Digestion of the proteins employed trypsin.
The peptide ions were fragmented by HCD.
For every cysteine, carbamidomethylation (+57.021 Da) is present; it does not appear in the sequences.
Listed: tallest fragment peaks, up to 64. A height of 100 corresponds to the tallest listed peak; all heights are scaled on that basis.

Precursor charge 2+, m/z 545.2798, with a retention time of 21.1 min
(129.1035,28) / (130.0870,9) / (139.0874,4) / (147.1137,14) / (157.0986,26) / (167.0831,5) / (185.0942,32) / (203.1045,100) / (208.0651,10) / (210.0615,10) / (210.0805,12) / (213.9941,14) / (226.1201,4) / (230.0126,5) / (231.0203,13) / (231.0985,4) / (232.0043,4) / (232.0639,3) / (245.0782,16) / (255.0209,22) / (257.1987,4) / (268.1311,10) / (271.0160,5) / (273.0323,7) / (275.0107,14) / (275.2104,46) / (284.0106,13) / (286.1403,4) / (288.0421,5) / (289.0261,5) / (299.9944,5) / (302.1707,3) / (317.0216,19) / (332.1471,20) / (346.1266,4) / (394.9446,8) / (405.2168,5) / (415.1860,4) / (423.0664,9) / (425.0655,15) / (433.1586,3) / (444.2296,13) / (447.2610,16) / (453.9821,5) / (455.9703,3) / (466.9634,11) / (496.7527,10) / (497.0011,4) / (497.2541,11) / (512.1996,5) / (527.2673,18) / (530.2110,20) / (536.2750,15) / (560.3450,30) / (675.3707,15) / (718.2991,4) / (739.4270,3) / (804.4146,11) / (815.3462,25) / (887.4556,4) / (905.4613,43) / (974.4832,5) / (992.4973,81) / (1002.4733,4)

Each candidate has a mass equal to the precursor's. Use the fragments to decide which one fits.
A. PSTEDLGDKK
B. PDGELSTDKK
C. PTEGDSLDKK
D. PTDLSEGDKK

A
Series b and y, matched ions: 14 for A, 5 for B, 5 for C and 6 for D.

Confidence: 99%
Fragment ions:
ion	m/z
internal-TE-CO	203.1045
y9	992.4973
y2	275.2104
y8	905.4613
b2	185.0942
y5	560.3450
y1-H2O	129.1035
a2	157.0986
b8	815.3462
b5	530.2110
internal-ED	245.0782
y4	447.2610
y6	675.3707
prec-H2O++	536.2750
y1	147.1137
y8-H2O++	444.2296
y9++ isotope	497.2541
y7	804.4146
y9++	496.7527
b3-H2O	268.1311
y1-NH3	130.0870
b2-H2O	167.0831
y9-H2O	974.4832
b5-H2O	512.1996
y8-H2O	887.4556
y2-H2O	257.1987
b4	415.1860
b3	286.1403
internal-TED	346.1266
internal-TE	231.0985
internal-STED	433.1586